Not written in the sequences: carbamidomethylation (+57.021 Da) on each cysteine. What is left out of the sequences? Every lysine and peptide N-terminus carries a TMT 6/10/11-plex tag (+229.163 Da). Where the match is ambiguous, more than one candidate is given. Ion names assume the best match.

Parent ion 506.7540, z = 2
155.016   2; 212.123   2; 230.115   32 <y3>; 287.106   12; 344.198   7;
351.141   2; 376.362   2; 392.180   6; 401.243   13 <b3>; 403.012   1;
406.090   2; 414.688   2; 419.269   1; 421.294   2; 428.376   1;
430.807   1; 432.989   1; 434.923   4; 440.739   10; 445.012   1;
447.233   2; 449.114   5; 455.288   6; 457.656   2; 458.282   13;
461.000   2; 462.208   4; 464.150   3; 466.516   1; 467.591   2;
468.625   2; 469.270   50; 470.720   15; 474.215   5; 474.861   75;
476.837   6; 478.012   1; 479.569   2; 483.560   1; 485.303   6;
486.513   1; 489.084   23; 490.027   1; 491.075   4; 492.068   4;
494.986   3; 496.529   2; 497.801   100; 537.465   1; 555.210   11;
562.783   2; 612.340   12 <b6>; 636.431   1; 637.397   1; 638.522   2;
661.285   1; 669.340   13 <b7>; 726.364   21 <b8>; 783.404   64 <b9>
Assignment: GGGGPGGGGPGG (confidence 80%)
Measured neutral mass: 1011.493 Da

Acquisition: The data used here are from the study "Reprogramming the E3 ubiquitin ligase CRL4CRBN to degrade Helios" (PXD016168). Sample origin: Homo sapiens. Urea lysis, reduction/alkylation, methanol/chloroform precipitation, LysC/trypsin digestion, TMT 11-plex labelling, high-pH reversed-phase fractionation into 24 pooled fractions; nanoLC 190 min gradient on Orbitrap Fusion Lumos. The sample: run type: fraction series; strain: Jurkat; material: cells; health: T-cell acute lymphoblastic leukemia cell line; time: 4 hours; tmt channels: vehicle (DMSO) x3, ALV1 1 µM, ALV2 1 µM; fraction: 23. The proteins had been digested by trypsin. The measurements used Orbitrap Fusion Lumos as the mass spectrometer and CID for fragmentation.